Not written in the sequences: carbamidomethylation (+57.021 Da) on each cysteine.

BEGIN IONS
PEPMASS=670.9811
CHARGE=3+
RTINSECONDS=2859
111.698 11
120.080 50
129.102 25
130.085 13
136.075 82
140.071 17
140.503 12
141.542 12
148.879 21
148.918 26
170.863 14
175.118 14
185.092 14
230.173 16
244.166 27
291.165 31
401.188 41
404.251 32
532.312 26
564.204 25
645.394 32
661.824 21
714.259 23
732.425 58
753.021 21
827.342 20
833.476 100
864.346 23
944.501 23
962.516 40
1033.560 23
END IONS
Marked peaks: 129.102: y1-H2O; 130.085: y1-NH3; 291.165: y3; 404.251: y4; 532.312: y5; 645.394: y6; 732.425: y7; 833.476: y8; 864.346: b9; 944.501: y9-H2O; 962.516: y9; 1033.560: y10
Candidate: AGATDATM(ox)ENAETSLQLGSK, 0.90
Modified residues: oxidation on M8; Elemental formula: C80H135N23O35S; Calculated mass: 2009.9212 Da; Error: +0.2 ppm; Intensity explained: 48%; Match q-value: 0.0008; Organism: Pisum sativum; Observed mass: 2009.921 Da

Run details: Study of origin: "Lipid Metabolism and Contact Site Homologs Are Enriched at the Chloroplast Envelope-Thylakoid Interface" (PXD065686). The biological material was derived from Lathyrus oleraceus. Pea chloroplasts were lysed, and membranes were separated on discontinuous then continuous sucrose gradients. Fractions were TCA-precipitated, gel-loaded and digested in-gel with trypsin. Peptides were run by nano-LC-MS/MS on a CSH C18 column with an Orbitrap Eclipse and searched with Mascot. The sample: material: chloroplast membrane fraction; extract: sucrose gradient membrane fraction, in-gel tryptic digest. Protein cleavage by trypsin. What were the spectra measured on? Orbitrap Eclipse.